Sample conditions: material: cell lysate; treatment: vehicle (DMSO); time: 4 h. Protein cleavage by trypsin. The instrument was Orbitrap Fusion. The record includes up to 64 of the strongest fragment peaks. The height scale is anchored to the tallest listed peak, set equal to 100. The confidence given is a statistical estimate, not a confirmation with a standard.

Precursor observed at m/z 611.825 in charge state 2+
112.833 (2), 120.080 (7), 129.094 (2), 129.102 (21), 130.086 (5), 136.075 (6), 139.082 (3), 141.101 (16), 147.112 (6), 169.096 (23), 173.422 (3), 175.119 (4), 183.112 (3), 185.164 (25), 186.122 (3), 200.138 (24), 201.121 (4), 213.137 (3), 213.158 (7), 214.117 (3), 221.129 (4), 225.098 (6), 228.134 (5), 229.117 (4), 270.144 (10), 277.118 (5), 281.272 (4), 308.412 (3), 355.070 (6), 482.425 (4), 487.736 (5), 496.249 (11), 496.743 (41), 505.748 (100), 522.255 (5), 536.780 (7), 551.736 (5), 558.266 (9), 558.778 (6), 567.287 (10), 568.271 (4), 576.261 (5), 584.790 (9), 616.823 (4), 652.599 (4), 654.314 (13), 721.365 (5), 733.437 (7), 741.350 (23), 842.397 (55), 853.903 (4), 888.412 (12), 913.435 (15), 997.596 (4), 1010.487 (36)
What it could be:
1. LVPATSSAGYTR (99%)
Modifications: none | Elemental formula: C53H87N15O18 | Calculated monoisotopic mass: 1221.6354 Da | Matched intensity: 64% | Backbone bonds with an ion: 8 of 11 | Species: [Clostridium] asparagiforme | Observed mass: 1221.635 Da | Residues whose order the peaks leave open: L1-V2, G9-T11
Ion assignments: 175.119 -> y1; 496.249 -> y4; 567.287 -> y5; 654.314 -> y6; 741.350 -> y7; 842.397 -> y8; 913.435 -> y9; 1010.487 -> y10; 505.748 -> y10(2+); 213.158 -> b2; 496.743 -> y10-H2O(2+); 185.164 -> a2; 141.101 -> internal PA-CO; 169.096 -> internal PA; 270.144 -> internal PAT; 136.075 -> imm. Y